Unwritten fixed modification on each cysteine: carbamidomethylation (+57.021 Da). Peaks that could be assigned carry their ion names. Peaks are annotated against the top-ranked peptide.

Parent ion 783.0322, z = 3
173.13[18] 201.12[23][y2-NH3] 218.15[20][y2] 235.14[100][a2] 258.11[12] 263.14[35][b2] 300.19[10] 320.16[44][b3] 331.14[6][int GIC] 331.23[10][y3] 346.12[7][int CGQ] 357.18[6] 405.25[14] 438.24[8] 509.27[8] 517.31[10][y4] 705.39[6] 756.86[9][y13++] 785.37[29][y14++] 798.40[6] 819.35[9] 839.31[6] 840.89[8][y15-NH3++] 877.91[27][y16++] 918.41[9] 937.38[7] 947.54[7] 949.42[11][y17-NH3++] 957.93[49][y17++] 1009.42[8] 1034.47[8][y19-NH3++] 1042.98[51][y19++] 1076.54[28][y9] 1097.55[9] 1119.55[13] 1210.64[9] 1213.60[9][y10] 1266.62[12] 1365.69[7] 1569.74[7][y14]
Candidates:
- YVGICGQGPSDHPDFAEWLAK, probability 0.99
Elemental formula: C106H151N27O32S; Calculated mass: 2346.0739 Da; Precursor mass error: +0.4 ppm; Bonds covered: 11 of 20; Species: Cupriavidus necator; Measured neutral mass: 2346.075 Da
Likely co-fragmented peptide: TVVFGEIELTGTDGK (2+), giving b3 300.19, y11 1119.55, y12 1266.62, y13 1365.69

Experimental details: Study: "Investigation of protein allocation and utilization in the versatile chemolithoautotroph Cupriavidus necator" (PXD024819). Species: Cupriavidus necator H16. The sample: strain: H16 (DSM 428); genome: GCA_000009285.2; material: whole cells; setting: chemostat steady state; medium: minimal medium, ammonium limitation (fructose carbon source); dilution rate: 0.25 per hour. The digestion used trypsin. Spectra were acquired by HCD fragmentation; the instrument was Q Exactive HF.